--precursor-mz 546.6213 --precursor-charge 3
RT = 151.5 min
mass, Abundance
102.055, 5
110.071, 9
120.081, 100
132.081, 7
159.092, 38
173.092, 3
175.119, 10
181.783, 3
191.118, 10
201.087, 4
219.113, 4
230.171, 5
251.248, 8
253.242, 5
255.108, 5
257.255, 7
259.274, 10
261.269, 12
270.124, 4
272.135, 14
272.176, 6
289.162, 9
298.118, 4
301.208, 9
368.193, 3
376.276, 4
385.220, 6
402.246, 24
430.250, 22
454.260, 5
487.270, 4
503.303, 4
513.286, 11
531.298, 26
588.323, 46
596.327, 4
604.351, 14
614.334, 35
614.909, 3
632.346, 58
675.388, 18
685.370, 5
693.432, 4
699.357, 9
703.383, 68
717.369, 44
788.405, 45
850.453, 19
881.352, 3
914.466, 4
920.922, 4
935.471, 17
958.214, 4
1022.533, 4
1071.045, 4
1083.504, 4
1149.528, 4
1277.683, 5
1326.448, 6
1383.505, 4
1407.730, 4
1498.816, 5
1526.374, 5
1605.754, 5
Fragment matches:
175.119 y(1) +R
289.162 y(2) +N
402.246 y(3) +I
588.323 y(4) +W
717.369 y(5) +E
788.405 y(6) +A
935.471 y(7) +F
301.208 b(1) +[+229.1629]-A
430.250 b(2) +E
531.298 b(3) +T
632.346 b(4) +T
703.383 b(5) +A
850.453 b(6) +F
272.135 y(2)-NH3
385.220 y(3)-NH3
699.357 y(5)-H2O
513.286 b(3)-H2O
614.334 b(4)-H2O
685.370 b(5)-H2O
503.303 a(3)
604.351 a(4)
675.388 a(5)
173.092 internal TA
191.118 internal AF-CO
201.087 internal AE
219.113 internal AF
102.055 imm(E)
120.081 imm(F)
159.092 imm(W)
230.171 whole tag
Best candidate: [+229.1629]-AETTAFAEWINR
Estimated confidence: near certain, 99%
Also possible: -
Monoisotopic mass: 1636.8412 Da
Precursor mass error: +0.5 ppm
Backbone bonds with an ion: 11 of 11
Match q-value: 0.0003
Protein match: Plastin-3 (MGAL_10B016256, A0A8B6C763)
Residues: 121-132
Protein's organism: Mytilus galloprovincialis
Measured neutral mass: 1636.842 Da
Stretches of unproven order: none

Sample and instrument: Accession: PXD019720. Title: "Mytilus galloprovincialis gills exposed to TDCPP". Organism: Mytilus galloprovincialis. Sample details: run type: fraction series; material: gills; mixed conditions: control, solvent control (acetone) and TDCPP 10 µg/L at 7 and 28 days; extract: high pH reversed-phase peptide fraction; fraction: fraction 5. Digested with trypsin. Measurements were performed with LTQ Orbitrap Elite as the instrument.